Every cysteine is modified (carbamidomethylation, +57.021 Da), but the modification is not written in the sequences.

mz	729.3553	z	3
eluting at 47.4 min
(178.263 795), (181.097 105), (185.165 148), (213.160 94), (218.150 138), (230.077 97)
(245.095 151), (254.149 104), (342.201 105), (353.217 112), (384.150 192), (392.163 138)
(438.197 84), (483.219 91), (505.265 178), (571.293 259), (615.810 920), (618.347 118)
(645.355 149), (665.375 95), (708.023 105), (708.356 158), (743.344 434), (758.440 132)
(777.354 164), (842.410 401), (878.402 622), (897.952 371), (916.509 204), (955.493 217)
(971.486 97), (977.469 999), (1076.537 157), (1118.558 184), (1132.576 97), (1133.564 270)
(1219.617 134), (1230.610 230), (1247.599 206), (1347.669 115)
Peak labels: b8-H2O = 878.40 | y18^2 = 897.95 | y9 = 916.51 | prec-CH4SO^3 iso1 = 708.36 | b2 = 245.10 | y6 = 645.36 | y2 = 218.15 | b3 = 392.16 | y12 = 1219.62 | y7 = 758.44 | y14 = 1347.67 | prec-CH4SO^3 = 708.02 | b2-CH4SO = 181.10 | y11 = 1132.58 | y19^2 = 971.49
What it could be:
* M[Oxidation]PFPVNHGASSEGTLLQDAAK, probability 90%
Modifications: oxidation on M1; Formula: C94H148N26O32S; Error: -1.5 ppm; Bond coverage: 9 of 20; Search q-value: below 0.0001; From protein: Ubiquitin carboxyl-terminal hydrolase (UCHL1, A0A096MWM7); Protein positions: 299-319; Neutral mass: 2185.044 Da; Order not shown by the fragments: M1-P2, P4-H7, G8-A9, S11-E12, G13-T14, L16-A19, A20-K21

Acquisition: Experimental condition: organism: Papio (baboon). The protease here was trypsin. Mass spectrometer Orbitrap Fusion Lumos, fragmentation HCD.